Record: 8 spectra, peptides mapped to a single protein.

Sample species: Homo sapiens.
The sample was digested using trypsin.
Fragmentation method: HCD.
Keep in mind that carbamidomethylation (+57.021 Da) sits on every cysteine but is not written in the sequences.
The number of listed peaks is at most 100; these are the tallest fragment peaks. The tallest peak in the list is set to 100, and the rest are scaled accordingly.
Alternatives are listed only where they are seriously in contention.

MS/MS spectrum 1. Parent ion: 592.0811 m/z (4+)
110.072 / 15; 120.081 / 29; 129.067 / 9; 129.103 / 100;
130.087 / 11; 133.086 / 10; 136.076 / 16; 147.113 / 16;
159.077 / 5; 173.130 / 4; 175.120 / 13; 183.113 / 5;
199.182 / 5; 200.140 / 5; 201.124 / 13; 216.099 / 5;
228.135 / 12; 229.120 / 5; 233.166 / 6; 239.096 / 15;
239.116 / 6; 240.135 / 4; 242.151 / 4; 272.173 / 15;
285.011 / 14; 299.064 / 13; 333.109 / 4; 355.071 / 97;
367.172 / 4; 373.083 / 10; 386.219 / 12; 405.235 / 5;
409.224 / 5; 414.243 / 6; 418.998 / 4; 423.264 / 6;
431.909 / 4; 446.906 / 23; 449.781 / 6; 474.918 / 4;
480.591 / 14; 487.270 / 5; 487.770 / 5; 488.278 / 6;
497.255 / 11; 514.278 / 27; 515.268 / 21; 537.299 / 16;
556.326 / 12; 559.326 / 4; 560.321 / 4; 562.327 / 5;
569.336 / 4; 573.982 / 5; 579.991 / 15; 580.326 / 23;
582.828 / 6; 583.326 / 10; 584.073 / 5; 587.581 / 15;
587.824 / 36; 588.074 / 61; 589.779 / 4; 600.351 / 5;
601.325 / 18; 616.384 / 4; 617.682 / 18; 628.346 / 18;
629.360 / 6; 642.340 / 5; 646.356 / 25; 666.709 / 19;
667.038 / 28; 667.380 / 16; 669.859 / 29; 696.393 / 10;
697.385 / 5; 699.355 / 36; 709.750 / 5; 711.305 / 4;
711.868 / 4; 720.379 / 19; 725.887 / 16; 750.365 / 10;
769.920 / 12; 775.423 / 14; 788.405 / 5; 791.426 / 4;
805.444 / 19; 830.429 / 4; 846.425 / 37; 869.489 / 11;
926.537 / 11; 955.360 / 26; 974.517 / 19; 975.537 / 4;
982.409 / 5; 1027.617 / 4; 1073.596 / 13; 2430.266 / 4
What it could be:
1. (-17.03)-QQKFIKAVTHQVKFGQQNPR (99%)
Ions assigned: 175.120 [y1], 272.173 [y2], 386.219 [y3], 514.278 [y4], 642.340 [y5], 699.355 [y6], 846.425 [y7], 974.517 [y8], 487.770 [y8++], 1073.596 [y9], 537.299 [y9++], 601.325 [y10++], 669.859 [y11++], 446.906 [y11+++], 720.379 [y12++], 480.591 [y12+++], 769.920 [y13++], 805.444 [y14++], 869.489 [y15++], 579.991 [y15+++], 617.682 [y16+++], 666.709 [y17+++], 515.268 [b4], 628.346 [b5], 414.243 [b7++], 926.537 [b8], 582.828 [b10++], 696.393 [b12++], 556.326 [b14+++], 711.868 [y12-NH3++], 497.255 [b4-H2O], 405.235 [b7-H2O++], 487.270 [a4], 600.351 [a5], 587.581 [precursor-H2O++++], 587.824 [precursor-NH3++++], 173.130 [int VT-CO], 183.113 [int VT-H2O], 200.140 [int KA], 201.124 [int VT], 228.135 [int QV], 239.116 [int TH], 367.172 [int THQ], 409.224 [int AVTH], 110.072 [imm(H)], 120.081 [imm(F)], 580.326 [y15+++ iso1], 588.074 [precursor-NH3++++ iso1], 667.038 [y17+++ iso1]

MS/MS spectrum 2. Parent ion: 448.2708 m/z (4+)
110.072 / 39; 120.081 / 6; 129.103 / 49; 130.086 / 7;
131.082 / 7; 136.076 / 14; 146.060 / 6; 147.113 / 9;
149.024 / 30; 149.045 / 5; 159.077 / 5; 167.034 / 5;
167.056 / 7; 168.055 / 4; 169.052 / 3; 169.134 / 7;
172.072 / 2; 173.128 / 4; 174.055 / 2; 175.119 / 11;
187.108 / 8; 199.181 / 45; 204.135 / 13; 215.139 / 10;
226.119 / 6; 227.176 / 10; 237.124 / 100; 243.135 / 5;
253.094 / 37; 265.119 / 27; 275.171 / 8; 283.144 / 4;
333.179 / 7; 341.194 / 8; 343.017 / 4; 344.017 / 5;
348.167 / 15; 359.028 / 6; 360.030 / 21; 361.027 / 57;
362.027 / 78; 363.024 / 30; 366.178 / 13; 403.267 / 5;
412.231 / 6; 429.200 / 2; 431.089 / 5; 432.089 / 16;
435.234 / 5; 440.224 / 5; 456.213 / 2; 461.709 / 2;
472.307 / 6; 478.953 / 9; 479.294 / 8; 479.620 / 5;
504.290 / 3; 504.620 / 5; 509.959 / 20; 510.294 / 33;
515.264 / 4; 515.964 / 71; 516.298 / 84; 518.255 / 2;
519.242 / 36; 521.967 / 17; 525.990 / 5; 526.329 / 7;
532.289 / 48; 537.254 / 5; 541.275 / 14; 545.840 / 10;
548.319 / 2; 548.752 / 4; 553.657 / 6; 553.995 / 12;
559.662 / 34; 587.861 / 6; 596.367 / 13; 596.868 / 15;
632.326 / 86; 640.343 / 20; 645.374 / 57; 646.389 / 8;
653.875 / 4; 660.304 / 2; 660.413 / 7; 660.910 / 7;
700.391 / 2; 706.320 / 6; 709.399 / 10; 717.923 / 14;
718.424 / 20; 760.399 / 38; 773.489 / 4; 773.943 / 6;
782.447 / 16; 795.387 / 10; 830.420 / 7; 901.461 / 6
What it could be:
1. IIEDKTFGLKNKKGAK (98%)
Ions assigned: 147.113 [y1], 275.171 [y3], 403.267 [y4], 472.307 [y9++], 545.840 [y10++], 596.367 [y11++], 660.413 [y12++], 717.923 [y13++], 478.953 [y13+++], 782.447 [y14++], 521.967 [y14+++], 559.662 [y15+++], 227.176 [b2], 700.391 [b6], 129.103 [y1-H2O], 130.086 [y1-NH3], 199.181 [a2], 120.081 [imm(F)], 596.868 [y11++ iso1], 660.910 [y12++ iso1], 718.424 [y13++ iso1]

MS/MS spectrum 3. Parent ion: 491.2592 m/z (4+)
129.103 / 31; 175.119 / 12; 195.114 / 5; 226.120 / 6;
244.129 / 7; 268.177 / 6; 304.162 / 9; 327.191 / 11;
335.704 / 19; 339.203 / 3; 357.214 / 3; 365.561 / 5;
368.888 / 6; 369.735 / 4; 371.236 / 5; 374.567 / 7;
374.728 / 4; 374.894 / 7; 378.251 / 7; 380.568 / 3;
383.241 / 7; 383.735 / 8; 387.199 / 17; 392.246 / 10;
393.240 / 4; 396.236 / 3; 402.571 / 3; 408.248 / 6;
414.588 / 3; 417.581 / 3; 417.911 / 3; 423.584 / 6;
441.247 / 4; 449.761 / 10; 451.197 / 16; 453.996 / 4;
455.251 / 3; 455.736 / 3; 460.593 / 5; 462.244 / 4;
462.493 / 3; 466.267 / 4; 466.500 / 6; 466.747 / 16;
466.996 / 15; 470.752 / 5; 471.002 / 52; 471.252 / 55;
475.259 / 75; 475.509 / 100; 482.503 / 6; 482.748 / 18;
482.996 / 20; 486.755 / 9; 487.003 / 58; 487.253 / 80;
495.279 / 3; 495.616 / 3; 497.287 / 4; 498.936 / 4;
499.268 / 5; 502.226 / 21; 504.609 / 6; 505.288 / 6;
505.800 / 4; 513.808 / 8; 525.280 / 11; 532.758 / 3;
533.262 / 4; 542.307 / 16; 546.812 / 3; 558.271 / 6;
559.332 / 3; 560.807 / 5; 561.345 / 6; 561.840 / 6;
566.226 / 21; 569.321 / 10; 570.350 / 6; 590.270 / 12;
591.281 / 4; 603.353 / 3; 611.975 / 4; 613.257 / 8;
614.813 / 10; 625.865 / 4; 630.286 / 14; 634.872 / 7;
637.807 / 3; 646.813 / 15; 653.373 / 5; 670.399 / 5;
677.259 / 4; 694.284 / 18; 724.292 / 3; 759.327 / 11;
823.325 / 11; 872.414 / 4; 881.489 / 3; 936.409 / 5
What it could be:
1. KRQEKIDKLEQDM(+15.99)ER (99%)
Ions assigned: 175.119 [y1], 304.162 [y2], 451.197 [y3], 566.226 [y4], 694.284 [y5], 823.325 [y6], 936.409 [y7], 532.758 [y8++], 590.270 [y9++], 646.813 [y10++], 611.975 [y14+++], 542.307 [b4], 670.399 [b5], 335.704 [b5++], 392.246 [b6++], 449.761 [b7++], 513.808 [b8++], 570.350 [b9++], 380.568 [b9+++], 634.872 [b10++], 423.584 [b10+++], 466.267 [b11+++], 504.609 [b12+++], 387.199 [y3-CH4SO], 502.226 [y4-CH4SO], 630.286 [y5-CH4SO], 677.259 [y5-NH3], 759.327 [y6-CH4SO], 872.414 [y7-CH4SO], 558.271 [y9-CH4SO++], 614.813 [y10-CH4SO++], 637.807 [y10-H2O++], 268.177 [b2-NH3], 396.236 [b3-NH3], 525.280 [b4-NH3], 653.373 [b5-NH3], 327.191 [b5-NH3++], 383.241 [b6-H2O++], 383.735 [b6-NH3++], 881.489 [b7-NH3], 441.247 [b7-NH3++], 505.288 [b8-NH3++], 561.345 [b9-H2O++], 561.840 [b9-NH3++], 625.865 [b10-H2O++], 475.259 [precursor-CH4SO++++], 486.755 [precursor-H2O++++], 487.003 [precursor-NH3++++], 357.214 [int KID], 475.509 [precursor-CH4SO++++ iso1], 487.253 [precursor-NH3++++ iso1], 533.262 [y8++ iso1]

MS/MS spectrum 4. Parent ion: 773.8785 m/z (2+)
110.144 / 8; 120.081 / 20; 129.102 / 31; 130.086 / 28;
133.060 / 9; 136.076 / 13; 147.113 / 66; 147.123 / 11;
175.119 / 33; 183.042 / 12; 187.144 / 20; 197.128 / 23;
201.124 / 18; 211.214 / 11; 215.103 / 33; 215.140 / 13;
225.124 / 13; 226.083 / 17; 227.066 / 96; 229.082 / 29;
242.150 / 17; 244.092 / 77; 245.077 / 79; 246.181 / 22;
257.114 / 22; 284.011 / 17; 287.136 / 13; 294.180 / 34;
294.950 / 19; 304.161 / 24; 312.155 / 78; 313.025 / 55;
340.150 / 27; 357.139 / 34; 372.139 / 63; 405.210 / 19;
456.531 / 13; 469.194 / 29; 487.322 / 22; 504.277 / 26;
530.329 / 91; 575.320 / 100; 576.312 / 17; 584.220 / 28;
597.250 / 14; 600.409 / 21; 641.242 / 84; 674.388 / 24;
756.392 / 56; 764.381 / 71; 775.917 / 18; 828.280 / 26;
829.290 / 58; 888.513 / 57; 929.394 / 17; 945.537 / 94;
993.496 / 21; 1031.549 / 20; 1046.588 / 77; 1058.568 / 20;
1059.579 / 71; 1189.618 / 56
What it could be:
1. (+42.01)-DVDETGITVASLER (90%)
Ions assigned: 175.119 [y1], 304.161 [y2], 504.277 [y4], 575.320 [y5], 674.388 [y6], 888.513 [y8], 945.537 [y9], 1046.588 [y10], 257.114 [b2], 372.139 [b3], 287.136 [y2-NH3], 584.220 [b5-H2O], 641.242 [b6-H2O]

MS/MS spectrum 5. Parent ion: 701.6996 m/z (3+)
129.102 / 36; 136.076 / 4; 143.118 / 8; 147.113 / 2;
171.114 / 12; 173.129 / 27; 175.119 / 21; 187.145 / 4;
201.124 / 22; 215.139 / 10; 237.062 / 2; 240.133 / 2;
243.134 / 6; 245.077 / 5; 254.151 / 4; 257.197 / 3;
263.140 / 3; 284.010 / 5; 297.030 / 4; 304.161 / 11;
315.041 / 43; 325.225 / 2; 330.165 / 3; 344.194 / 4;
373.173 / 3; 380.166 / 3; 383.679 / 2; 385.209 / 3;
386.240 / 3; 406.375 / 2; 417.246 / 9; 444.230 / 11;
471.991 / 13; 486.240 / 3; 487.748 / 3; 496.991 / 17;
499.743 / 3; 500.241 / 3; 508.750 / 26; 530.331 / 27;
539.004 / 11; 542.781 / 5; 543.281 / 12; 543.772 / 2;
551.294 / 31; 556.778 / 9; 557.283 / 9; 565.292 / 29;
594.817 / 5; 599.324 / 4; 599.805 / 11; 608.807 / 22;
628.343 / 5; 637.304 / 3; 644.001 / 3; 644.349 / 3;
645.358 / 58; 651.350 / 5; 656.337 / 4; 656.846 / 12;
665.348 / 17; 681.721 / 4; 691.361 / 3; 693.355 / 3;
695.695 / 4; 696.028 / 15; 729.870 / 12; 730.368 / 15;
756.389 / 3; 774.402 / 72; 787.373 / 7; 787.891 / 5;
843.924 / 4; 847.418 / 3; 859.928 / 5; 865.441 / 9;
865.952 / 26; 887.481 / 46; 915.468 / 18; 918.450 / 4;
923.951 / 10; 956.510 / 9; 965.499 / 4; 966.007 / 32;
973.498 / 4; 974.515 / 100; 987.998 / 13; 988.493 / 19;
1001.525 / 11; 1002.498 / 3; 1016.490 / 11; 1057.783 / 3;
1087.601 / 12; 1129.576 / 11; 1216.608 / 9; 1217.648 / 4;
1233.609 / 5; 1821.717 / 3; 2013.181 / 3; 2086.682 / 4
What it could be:
1. KKEEKEDEISLEDLIER (99%)
Ions assigned: 175.119 [y1], 304.161 [y2], 417.246 [y3], 530.331 [y4], 645.358 [y5], 774.402 [y6], 887.481 [y7], 974.515 [y8], 1087.601 [y9], 923.951 [y15++], 987.998 [y16++], 257.197 [b2], 129.102 [b2++], 386.240 [b3], 444.230 [b7++], 1016.490 [b8], 508.750 [b8++], 1129.576 [b9], 565.292 [b9++], 1216.608 [b10], 608.807 [b10++], 665.348 [b11++], 729.870 [b12++], 843.924 [b14++], 756.389 [y6-H2O], 956.510 [y8-H2O], 499.743 [b8-H2O++], 556.778 [b9-NH3++], 599.805 [b10-H2O++], 988.493 [a8], 695.695 [precursor-H2O+++], 696.028 [precursor-NH3+++], 173.129 [int IS-CO], 201.124 [int IS], 215.139 [int EI-CO], 243.134 [int EI], 245.077 [int ED], 330.165 [int EIS], 373.173 [int KED], 500.241 [b8-H2O++ iso1], 557.283 [b9-NH3++ iso1], 730.368 [b12++ iso1]

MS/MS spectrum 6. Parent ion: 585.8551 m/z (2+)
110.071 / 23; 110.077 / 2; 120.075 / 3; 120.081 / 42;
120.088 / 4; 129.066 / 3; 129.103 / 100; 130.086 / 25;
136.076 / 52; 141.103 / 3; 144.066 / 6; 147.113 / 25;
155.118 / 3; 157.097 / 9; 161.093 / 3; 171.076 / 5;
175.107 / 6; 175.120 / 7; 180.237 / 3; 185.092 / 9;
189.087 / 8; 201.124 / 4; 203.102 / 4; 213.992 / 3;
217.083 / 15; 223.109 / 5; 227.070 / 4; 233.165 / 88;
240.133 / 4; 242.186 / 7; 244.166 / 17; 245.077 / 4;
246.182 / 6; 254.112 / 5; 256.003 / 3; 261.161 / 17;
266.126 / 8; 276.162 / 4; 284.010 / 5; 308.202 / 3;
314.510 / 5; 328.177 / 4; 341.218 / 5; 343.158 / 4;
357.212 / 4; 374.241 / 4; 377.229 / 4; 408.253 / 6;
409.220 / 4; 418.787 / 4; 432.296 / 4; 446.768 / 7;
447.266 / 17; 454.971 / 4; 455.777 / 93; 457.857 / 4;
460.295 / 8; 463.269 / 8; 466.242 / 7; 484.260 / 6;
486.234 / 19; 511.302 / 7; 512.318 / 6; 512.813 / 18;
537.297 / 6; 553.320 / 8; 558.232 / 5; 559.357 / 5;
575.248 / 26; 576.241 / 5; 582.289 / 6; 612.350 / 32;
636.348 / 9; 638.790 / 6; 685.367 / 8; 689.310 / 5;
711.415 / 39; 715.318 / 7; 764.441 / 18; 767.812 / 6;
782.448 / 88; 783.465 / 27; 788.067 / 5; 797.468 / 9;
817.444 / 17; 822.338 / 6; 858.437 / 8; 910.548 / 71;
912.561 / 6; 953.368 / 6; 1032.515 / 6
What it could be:
1. FIKAVTHQVK (99%)
Ions assigned: 147.113 [y1], 246.182 [y2], 374.241 [y3], 511.302 [y4], 612.350 [y5], 711.415 [y6], 782.448 [y7], 910.548 [y8], 455.777 [y8++], 512.318 [y9++], 261.161 [b2], 460.295 [b4], 559.357 [b5], 797.468 [b7], 463.269 [b8++], 129.103 [y1-H2O], 130.086 [y1-NH3], 357.212 [y3-NH3], 764.441 [y7-H2O], 446.768 [y8-H2O++], 447.266 [y8-NH3++], 233.165 [a2], 432.296 [a4], 201.124 [int VT], 242.186 [int IK], 266.126 [int HQ], 409.220 [int AVTH], 466.242 [int VTHQ], 110.071 [imm(H)], 120.081 [imm(F)]

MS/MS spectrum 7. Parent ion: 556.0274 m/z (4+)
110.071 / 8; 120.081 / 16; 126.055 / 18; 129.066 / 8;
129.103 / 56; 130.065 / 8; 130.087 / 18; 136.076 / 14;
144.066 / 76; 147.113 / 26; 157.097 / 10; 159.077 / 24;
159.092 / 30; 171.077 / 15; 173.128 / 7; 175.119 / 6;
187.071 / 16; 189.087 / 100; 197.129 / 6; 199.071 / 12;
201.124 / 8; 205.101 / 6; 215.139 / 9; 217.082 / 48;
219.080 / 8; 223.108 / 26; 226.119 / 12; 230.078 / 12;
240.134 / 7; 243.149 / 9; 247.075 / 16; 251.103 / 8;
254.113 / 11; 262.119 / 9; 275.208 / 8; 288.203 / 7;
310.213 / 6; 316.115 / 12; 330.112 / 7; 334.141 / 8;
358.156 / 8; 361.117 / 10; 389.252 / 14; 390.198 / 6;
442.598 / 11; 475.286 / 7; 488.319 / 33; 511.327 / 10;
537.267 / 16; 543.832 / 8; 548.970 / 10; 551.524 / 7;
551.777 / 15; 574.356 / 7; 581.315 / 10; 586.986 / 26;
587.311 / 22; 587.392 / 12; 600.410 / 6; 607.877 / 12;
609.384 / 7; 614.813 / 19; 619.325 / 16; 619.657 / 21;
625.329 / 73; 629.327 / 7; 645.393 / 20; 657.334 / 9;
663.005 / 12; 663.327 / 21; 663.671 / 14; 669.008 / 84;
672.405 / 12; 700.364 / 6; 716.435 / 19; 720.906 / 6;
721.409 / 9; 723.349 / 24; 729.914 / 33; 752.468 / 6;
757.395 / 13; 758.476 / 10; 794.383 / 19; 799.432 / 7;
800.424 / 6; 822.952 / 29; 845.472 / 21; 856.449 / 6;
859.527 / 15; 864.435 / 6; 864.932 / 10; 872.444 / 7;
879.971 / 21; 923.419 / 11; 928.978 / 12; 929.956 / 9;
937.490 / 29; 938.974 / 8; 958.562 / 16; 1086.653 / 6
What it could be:
1. DTMDNWDEKKLEEVVNKK (99%)
Ions assigned: 147.113 [y1], 275.208 [y2], 389.252 [y3], 488.319 [y4], 587.392 [y5], 716.435 [y6], 845.472 [y7], 958.562 [y8], 1086.653 [y9], 543.832 [y9++], 607.877 [y10++], 672.405 [y11++], 729.914 [y12++], 822.952 [y13++], 548.970 [y13+++], 879.971 [y14++], 586.986 [y14+++], 937.490 [y15++], 625.329 [y15+++], 669.008 [y16+++], 217.082 [b2], 129.103 [y1-H2O], 130.087 [y1-NH3], 720.906 [y12-H2O++], 721.409 [y12-NH3++], 928.978 [y15-NH3++], 199.071 [b2-H2O], 330.112 [b3-H2O], 189.087 [a2], 551.524 [precursor-H2O++++], 551.777 [precursor-NH3++++], 219.080 [int MD-CO], 230.078 [int DN], 247.075 [int MD], 361.117 [int MDN], 159.092 [imm(W)]

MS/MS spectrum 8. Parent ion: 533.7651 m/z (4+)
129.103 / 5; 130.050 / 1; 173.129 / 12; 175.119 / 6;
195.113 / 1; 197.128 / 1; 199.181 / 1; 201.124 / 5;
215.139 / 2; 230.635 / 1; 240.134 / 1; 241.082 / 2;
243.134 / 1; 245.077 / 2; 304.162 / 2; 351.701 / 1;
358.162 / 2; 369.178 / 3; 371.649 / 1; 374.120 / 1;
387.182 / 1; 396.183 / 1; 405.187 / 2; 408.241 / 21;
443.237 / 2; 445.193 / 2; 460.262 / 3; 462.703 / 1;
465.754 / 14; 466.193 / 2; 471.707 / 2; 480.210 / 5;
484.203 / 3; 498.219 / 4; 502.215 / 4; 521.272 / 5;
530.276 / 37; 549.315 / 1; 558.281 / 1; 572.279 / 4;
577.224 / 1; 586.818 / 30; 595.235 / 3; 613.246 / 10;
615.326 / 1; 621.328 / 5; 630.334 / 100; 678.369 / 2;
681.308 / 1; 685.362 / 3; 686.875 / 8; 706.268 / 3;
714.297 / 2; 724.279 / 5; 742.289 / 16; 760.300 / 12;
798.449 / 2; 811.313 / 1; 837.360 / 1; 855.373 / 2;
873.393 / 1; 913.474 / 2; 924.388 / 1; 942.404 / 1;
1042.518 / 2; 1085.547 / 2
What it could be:
1. EEKEDEISLEDLIERER (99%)
Ions assigned: 175.119 [y1], 304.162 [y2], 460.262 [y3], 230.635 [y3++], 351.701 [y5++], 408.241 [y6++], 465.754 [y7++], 530.276 [y8++], 586.818 [y9++], 630.334 [y10++], 686.875 [y11++], 760.300 [b6], 873.393 [b7], 443.237 [y3-NH3], 572.279 [y4-NH3], 685.362 [y5-NH3], 798.449 [y6-NH3], 913.474 [y7-NH3], 1042.518 [y8-NH3], 521.272 [y8-H2O++], 621.328 [y10-H2O++], 678.369 [y11-NH3++], 241.082 [b2-H2O], 369.178 [b3-H2O], 498.219 [b4-H2O], 613.246 [b5-H2O], 742.289 [b6-H2O], 371.649 [b6-H2O++], 855.373 [b7-H2O], 942.404 [b8-H2O], 471.707 [b8-H2O++], 173.129 [int IS-CO], 201.124 [int IS], 215.139 [int EI-CO], 243.134 [int EI], 245.077 [int ED], 358.162 [int DEI], 374.120 [int EDE], 445.193 [int DEIS], 502.215 [int EKED]

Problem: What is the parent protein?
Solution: Zinc finger CCCH domain-containing protein 15 (ZC3H15, Q8WU90).

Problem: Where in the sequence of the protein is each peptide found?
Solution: IIEDKTFGLKNKKGAK (23-38), QQKFIKAVTHQVKFGQQNPR (39-58), FIKAVTHQVK (42-51), DTMDNWDEKKLEEVVNKK (148-165), KKEEKEDEISLEDLIER (222-238), EEKEDEISLEDLIERER (224-240), KRQEKIDKLEQDMER (262-276), DVDETGITVASLER (341-354).

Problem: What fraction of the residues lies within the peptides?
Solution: 102 of 426 residues (24%).